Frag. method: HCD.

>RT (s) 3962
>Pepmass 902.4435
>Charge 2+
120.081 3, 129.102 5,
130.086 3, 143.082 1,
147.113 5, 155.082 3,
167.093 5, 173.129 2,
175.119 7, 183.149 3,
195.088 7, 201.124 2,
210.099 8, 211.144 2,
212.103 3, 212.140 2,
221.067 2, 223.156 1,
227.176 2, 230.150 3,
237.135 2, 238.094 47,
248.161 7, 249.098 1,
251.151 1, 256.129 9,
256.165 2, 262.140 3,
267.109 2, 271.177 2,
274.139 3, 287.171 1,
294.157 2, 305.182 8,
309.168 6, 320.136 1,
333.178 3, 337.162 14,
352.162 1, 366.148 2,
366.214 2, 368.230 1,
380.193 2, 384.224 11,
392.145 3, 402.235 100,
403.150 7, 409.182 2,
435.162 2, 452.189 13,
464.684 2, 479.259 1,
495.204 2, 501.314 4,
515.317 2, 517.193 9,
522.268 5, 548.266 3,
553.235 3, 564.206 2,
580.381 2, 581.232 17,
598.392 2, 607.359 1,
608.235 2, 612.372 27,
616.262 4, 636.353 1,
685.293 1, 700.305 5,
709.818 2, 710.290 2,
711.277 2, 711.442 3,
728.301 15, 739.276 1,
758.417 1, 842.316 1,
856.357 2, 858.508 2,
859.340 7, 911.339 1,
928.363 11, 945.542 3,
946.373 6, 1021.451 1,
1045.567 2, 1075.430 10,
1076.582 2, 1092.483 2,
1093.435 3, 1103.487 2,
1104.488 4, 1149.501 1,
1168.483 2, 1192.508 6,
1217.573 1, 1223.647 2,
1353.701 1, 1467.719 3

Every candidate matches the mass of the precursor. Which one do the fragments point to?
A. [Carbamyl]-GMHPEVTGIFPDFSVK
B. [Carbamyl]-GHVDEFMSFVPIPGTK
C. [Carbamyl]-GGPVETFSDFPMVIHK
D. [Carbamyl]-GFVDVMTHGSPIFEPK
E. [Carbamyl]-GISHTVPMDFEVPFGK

Result: B, [Carbamyl]-GHVDEFMSFVPIPGTK. b and y ions that find a matching peak: 1 for A, 21 for B, 1 for C, 1 for D and 1 for E.

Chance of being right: 99%
Peak annotations: y1 +K (147.11), y2 +T (248.16), y3 +G (305.18), y4 +P (402.24), y5 +I (515.32), y6 +P (612.37), y7 +V (711.44), y8 +F (858.51), y9 +S (945.54), y10 +M (1076.58), y11 +F (1223.65), y13 +DE (1467.72), b2 +[Carbamyl]-GH (238.09), b3 +V (337.16), b4 +D (452.19), b5 +E (581.23), b6 +F (728.30), b7 +M (859.34), b8 +S (946.37), b9 +F (1093.44), b10 +V (1192.51), y1-H2O (129.10), y1-NH3 (130.09), y2-H2O (230.15), y3-H2O (287.17), y4-H2O (384.22), b6-H2O (710.29), b8-H2O (928.36), b8-H2O++ (464.68), b9-H2O (1075.43), a2 (210.10), a3 (309.17), a5 (553.24), a6 (700.31), internal PG (155.08), internal PI-CO (183.15), internal PI (211.14), internal HV (237.14), internal PGT (256.13), internal HVD (352.16), internal FMS (366.15), internal DEF (392.15), imm F (120.08)